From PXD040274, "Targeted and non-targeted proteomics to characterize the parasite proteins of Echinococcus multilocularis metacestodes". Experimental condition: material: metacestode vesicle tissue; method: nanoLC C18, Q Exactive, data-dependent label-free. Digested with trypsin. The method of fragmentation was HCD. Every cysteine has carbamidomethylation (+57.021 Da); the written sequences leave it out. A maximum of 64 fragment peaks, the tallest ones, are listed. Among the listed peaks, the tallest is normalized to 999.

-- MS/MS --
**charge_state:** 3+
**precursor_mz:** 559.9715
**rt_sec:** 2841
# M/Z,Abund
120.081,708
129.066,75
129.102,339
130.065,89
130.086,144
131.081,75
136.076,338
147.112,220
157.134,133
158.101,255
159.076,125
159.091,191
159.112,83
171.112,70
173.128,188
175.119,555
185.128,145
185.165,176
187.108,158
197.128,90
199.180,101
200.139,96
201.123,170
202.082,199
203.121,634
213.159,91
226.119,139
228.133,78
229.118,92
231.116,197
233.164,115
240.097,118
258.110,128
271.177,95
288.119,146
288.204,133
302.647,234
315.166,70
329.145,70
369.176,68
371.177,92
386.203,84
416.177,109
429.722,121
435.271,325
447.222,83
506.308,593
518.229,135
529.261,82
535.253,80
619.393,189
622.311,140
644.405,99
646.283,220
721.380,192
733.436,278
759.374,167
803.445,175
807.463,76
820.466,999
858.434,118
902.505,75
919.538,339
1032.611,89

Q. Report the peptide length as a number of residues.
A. 15 amino acid residues.

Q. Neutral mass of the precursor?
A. First m/z − 1.00728, then × 3: 1676.893 Da.

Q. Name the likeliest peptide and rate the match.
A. MVSAEQLVSNLAFIR (firm)

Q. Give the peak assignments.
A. 120.081 -> immonium F | 131.081 -> int. SA-28 | 157.134 -> int. LA-28 | 159.076 -> int. SA | 159.112 -> int. VS-28 | 175.119 -> y1 | 185.128 -> int. LA | 185.165 -> int. LV-28 | 187.108 -> int. VS | 200.139 -> int. NL-28 | 202.082 -> int. SN | 203.121 -> a2 | 213.159 -> int. LV | 228.133 -> int. NL | 231.116 -> b2 | 240.097 -> int. EQ-18 | 258.110 -> int. EQ | 271.177 -> y2-17 | 288.119 -> int. SAE | 288.204 -> y2 | 315.166 -> int. SNL | 329.145 -> int. AEQ | 371.177 -> b4-18 | 386.203 -> int. SNLA | 416.177 -> int. SAEQ | 435.271 -> y3 | 506.308 -> y4 | 518.229 -> b5 | 619.393 -> y5 | 646.283 -> b6 | 733.436 -> y6 | 759.374 -> b7 | 803.445 -> y7-17 | 820.466 -> y7 | 858.434 -> b8 | 902.505 -> y8-17 | 919.538 -> y8 | 1032.611 -> y9